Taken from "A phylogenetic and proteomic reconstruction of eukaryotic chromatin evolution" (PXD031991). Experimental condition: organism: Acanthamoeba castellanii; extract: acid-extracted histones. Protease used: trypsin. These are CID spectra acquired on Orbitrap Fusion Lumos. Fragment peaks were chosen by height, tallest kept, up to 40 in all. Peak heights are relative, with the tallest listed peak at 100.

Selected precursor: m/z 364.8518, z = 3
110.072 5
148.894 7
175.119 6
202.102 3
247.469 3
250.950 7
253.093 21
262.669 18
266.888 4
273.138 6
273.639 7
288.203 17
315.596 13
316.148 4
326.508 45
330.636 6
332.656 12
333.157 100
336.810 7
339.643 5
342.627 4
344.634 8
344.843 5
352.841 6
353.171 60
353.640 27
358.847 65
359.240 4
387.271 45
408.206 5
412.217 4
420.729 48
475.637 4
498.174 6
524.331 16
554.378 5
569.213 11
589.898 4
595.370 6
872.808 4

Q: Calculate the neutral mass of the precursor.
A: A neutral mass of 1091.534 Da follows from (m/z − 1.00728) × 3.

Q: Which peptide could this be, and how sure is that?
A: DHNMAHVLR
Confidence: near certain

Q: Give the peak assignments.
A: 110.072 -> Imm-H, 175.119 -> y1, 253.093 -> b2, 262.669 -> y4++, 288.203 -> y2, 326.508 -> y8+++, 344.634 -> b6-H2O++, 353.640 -> b6++, 358.847 -> p-H2O+++, 387.271 -> y3, 412.217 -> y7-NH3++, 420.729 -> y7++, 498.174 -> b4, 524.331 -> y4, 569.213 -> b5, 595.370 -> y5